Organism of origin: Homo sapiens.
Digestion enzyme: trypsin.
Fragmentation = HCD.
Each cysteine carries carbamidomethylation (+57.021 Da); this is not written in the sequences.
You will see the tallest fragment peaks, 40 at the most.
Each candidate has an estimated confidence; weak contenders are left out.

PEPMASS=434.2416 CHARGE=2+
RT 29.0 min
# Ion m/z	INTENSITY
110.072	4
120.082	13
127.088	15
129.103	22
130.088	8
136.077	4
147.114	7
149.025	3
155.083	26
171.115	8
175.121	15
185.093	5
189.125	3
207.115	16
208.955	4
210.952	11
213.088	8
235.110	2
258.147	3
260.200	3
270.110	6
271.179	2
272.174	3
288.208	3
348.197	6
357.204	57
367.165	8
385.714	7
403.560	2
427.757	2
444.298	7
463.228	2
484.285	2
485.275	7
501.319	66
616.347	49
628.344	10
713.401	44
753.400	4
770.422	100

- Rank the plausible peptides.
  {"PGPDGGVLR": "99%"}

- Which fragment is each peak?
  127.088 = a2+; 155.083 = b2+; 175.121 = y1+; 185.093 = int PD-CO; 213.088 = int PD; 270.110 = int GPD; 271.179 = y2-NH3+; 288.208 = y2+; 348.197 = y7-H2O++; 357.204 = y7++; 367.165 = b4+; 385.714 = y8++; 444.298 = y4+; 501.319 = y5+; 616.347 = y6+; 713.401 = y7+; 753.400 = y8-NH3+; 770.422 = y8+

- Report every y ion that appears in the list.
  y1, y2, y4, y5, y6, y7 and y8.